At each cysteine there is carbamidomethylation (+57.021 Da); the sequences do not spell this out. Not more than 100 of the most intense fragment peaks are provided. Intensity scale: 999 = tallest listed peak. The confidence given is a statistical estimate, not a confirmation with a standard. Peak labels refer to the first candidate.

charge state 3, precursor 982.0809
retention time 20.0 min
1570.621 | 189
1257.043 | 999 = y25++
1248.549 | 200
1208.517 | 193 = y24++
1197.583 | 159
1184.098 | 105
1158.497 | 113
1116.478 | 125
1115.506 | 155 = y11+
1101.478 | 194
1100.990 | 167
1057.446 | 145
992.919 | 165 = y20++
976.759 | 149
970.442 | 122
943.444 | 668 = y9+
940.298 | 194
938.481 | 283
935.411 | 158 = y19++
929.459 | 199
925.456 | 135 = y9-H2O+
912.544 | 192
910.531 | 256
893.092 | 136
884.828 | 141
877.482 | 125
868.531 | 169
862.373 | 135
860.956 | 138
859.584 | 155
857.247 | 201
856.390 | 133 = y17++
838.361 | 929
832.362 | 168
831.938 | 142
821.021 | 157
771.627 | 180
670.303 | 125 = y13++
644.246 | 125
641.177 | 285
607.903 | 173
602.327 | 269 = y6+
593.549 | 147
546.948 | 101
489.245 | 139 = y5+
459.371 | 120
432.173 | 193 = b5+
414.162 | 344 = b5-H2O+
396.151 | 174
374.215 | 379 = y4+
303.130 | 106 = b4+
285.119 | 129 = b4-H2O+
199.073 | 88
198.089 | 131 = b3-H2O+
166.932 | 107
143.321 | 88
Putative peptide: ASGSEPTDSQDSASDAVSHGDPEDLDGAAR
Probability correct: 90%
Formula: C115H178N36O55; Backbone bonds with an ion: 12 of 29; Observed mass: 2943.221 Da; Order taken from the database: A1-S4, T7-Q10, S12-A13, S14-V17, S18-H19, G20-D21, P22-D24, G27-R30

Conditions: For digestion, trypsin was used. Instrument = LTQ Orbitrap Elite; fragmentation = HCD.